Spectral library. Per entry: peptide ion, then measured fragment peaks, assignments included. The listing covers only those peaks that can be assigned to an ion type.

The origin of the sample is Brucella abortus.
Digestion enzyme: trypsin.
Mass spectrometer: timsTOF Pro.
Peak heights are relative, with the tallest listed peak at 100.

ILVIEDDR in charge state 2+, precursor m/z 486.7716
(227.174,12)[b2] (243.134,3)[int IE] (273.120,4)[y2-NH3] (388.149,6)[y3-NH3] (405.173,7)[y3] (457.232,5)[int VIED]
(517.190,3)[y4-NH3] (534.219,19)[y4] (647.299,94)[y5] (746.369,100)[y6] (859.454,8)[y7]
How sure: 99%

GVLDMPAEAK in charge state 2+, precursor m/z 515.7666
(298.138,16)[int PAE] (323.664,19)[y6++] (329.182,7)[y3-H2O] (385.210,12)[b4] (400.224,5)[y4-H2O] (418.227,4)[y4]
(628.311,6)[y6-H2O] (646.322,89)[y6] (684.336,5)[b7] (744.312,5)[y7-NH3] (761.350,100)[y7] (874.436,76)[y8]
How sure: 98%

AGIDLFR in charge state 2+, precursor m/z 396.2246
(229.117,3)[int ID] (305.159,14)[y2-NH3] (323.187,2)[y5-H2O++] (342.201,3)[int IDL] (418.243,2)[y3-NH3] (435.273,47)[y3]
(533.277,11)[y4-NH3] (550.298,100)[y4] (646.365,1)[y5-NH3] (663.387,16)[y5] (703.373,1)[y6-NH3] (720.406,32)[y6]
How sure: 99%

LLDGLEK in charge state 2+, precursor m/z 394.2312
(258.142,21)[y2-H2O] (276.156,11)[y2] (381.217,8)[b4-H2O] (389.238,4)[y3] (399.227,8)[b4] (446.261,67)[y4]
(561.288,100)[y5] (674.380,15)[y6]
How sure: 99%